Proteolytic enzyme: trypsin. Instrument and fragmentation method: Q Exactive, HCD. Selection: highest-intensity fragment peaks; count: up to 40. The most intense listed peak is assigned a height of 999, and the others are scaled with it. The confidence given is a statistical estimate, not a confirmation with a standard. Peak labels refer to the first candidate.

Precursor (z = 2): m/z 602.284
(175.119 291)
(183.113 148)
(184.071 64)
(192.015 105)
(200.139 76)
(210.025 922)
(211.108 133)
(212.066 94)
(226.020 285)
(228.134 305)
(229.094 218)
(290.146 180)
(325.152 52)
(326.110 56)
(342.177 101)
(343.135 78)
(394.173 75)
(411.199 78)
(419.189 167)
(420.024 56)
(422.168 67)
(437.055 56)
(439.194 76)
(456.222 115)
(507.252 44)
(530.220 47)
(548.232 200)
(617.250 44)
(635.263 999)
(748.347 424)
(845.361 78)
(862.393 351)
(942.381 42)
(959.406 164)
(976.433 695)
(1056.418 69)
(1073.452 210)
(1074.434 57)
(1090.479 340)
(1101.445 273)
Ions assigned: {"175.119": "y_1 +R", "290.146": "y_2 +D", "419.189": "y_3 +E", "548.232": "y_4 +E", "635.263": "y_5 +S", "748.347": "y_6 +L", "862.393": "y_7 +N", "976.433": "y_8 +N", "1090.479": "y_9 +N", "228.134": "b_2 +IN", "342.177": "b_3 +N", "456.222": "b_4 +N", "530.220": "y_4-H2O", "617.250": "y_5-H2O", "845.361": "y_7-NH3", "959.406": "y_8-NH3", "1073.452": "y_9-NH3", "211.108": "b_2-NH3", "325.152": "b_3-NH3", "439.194": "b_4-NH3", "200.139": "a_2", "229.094": "NN internal", "343.135": "NNN internal"}
Peptide call: INNNLSEEDR
Posterior probability: 99%
Runners-up: -
Modified residues: none
Monoisotopic mass: 1202.5527 Da
Backbone bonds with an ion: 9 of 9